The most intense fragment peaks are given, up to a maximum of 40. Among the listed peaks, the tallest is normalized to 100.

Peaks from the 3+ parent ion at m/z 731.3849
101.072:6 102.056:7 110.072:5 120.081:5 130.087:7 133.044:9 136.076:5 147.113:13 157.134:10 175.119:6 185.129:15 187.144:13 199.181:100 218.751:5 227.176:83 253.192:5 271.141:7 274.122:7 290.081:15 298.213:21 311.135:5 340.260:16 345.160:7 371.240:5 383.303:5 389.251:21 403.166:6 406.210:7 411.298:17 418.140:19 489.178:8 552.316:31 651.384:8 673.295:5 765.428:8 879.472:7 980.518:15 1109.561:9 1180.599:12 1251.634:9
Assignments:
y1	147.113
y2	389.251
y3	552.316
y4	651.384
y5	765.428
y6	879.472
y7	980.518
y8	1109.561
y9	1180.599
y10	1251.634
b2	227.176
b3	340.260
b4	411.298
y1-NH3	130.087
y2-H2O	371.240
a2	199.181
a4	383.303
internal-LA-CO	157.134
internal-LA	185.129
internal-QAA	271.141
internal-IC(cam)	274.122
internal-C(cam)E	290.081
internal-LLA	298.213
internal-AIC(cam)	345.160
internal-IC(cam)E	403.166
internal-YK(gg)	406.210
internal-C(cam)EQ	418.140
internal-C(cam)EQA	489.178
imm(Q)	101.072
imm(E)	102.056
imm(C(cam))	133.044
imm(Y)	136.076
Likeliest peptide: ILLAIC(cam)EQAAETNNVYK(gg)K [0.99]
Modified residues: carbamidomethylation on C6 and a diglycine remnant of ubiquitin on K17 | Chemical formula: C95H158N26O31S | Matched intensity: 92% | Cleavages seen: 13 of 17 | Observed mass: 2191.133 Da | Residues whose order the peaks leave open: I5-Q8

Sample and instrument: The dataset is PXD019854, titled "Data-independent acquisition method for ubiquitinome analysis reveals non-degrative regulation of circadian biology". The material is from Homo sapiens. Sample conditions: strain: U2OS; material: cells; treatment: MG132 (proteasome inhibitor); dose: 10 µM; time: 4 h; medium: DMEM with 10% fetal bovine serum; extract: diGly (K-ε-GG) antibody enrichment; fraction: pool P2. Protease: trypsin. Note that the data were acquired on Q Exactive with HCD fragmentation.